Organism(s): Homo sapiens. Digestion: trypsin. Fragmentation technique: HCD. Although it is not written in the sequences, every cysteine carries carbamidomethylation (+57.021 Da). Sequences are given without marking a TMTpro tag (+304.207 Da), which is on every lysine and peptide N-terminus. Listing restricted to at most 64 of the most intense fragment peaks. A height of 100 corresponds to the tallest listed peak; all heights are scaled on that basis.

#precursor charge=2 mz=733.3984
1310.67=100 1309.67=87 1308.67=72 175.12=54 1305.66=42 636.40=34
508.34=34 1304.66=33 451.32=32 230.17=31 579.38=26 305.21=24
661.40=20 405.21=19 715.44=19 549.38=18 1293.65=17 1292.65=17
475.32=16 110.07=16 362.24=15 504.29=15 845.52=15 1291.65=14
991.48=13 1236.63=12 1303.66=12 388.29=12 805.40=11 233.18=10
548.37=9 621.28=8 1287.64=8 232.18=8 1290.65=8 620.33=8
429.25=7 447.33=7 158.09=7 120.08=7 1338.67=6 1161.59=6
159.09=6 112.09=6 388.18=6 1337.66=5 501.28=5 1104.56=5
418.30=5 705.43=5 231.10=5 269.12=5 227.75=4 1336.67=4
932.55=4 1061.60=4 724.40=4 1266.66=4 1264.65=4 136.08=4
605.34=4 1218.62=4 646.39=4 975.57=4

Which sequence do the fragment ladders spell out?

The neutral mass calculated from the precursor m/z 733.3984 and charge 2+ is 1464.782 Da.

Stepping through the y ions from the C-terminus, beginning from water plus a proton (19.018):
y1 175.12: +156.10 = R
y3 405.21: +230.09 = a gap, perhaps E + T, or M + V
y5 621.28: +216.07 = a gap, perhaps D + T, or E + S
y7 805.40: +184.12 = a gap, perhaps A + L/I
y8 991.48: +186.08 = W
y9 1104.56: +113.08 = L/I
Mass difference, last y ion to MH+: 361.23 = G with the terminal +304.21

b ladder, read from the N-terminal end, beginning with a proton (1.007):
b1 362.24: +361.23 = G with the terminal +304.21
b2 475.32: +113.08 = L/I
b3 661.40: +186.08 = W
b5 845.52: +184.12 = a gap, perhaps A + L/I
b6 932.55: +87.03 = S
b7 1061.60: +129.05 = E
Spacing between the final b ion and MH+ minus water: 386.18 = an unread stretch

These steps get as far as GLW<gap 184.12>SE<gap 230.09>R, leaving the gaps open. Read L as L or I.

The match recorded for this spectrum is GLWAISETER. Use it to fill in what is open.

184.12 = AI (calculated 184.121)
230.09 = TE (calculated 230.090)
The whole peptide comes to 1464.790 Da, against 1464.782 measured.

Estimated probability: 99%
Fragment annotation: imm(R-NH3) 112.09, y1-NH3 158.09, imm(W) 159.09, y1 175.12, intact tag 305.21, b1 362.24, y3-NH3 388.18, y3 405.21, a2 447.33, b2 475.32, y5 621.28, b3 661.40, precursor-H2O 2+ 724.40, y7 805.40, b5 845.52, b6 932.55, y8 991.48, b7 1061.60, y9 1104.56